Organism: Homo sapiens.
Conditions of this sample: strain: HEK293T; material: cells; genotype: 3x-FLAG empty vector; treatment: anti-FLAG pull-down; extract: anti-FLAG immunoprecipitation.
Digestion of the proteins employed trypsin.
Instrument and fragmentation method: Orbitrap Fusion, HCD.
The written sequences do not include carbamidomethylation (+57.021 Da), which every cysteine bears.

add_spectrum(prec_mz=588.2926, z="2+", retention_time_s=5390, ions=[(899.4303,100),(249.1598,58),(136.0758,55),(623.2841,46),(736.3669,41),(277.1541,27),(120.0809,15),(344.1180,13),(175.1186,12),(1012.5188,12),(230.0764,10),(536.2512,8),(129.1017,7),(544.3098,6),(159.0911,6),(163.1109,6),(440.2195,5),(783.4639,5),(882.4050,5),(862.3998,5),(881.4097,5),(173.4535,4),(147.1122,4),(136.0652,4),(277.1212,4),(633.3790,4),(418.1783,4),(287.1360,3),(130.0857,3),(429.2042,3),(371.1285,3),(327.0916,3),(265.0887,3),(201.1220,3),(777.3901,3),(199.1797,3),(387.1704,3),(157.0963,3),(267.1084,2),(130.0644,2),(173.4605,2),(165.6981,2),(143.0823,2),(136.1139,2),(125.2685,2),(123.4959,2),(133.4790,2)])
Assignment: YLYLSTMER
Estimated probability: 99%
Modifications: none; Elemental formula: C53H82N12O16S; Monoisotopic mass: 1174.5692 Da; Error: +1.2 ppm; Intensity explained: 73%; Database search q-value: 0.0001; Source protein: Cleavage and polyadenylation specificity factor subunit 1 (CPSF1, Q10570); Location: 1407-1415; Protein's organism: Homo sapiens; Precursor neutral mass: 1174.571 Da; Residues whose order the peaks leave open: T6-E8
Annotation: 899.4303 is y7, 249.1598 is a2, 136.0758 is Y immonium, 623.2841 is y5, 736.3669 is y6, 277.1541 is b2, 175.1186 is y1, 1012.5188 is y8, 536.2512 is y4, 440.2195 is b3, 882.4050 is y7-NH3, 418.1783 is y3-NH3, 287.1360 is y2-NH3, 201.1220 is internal-LS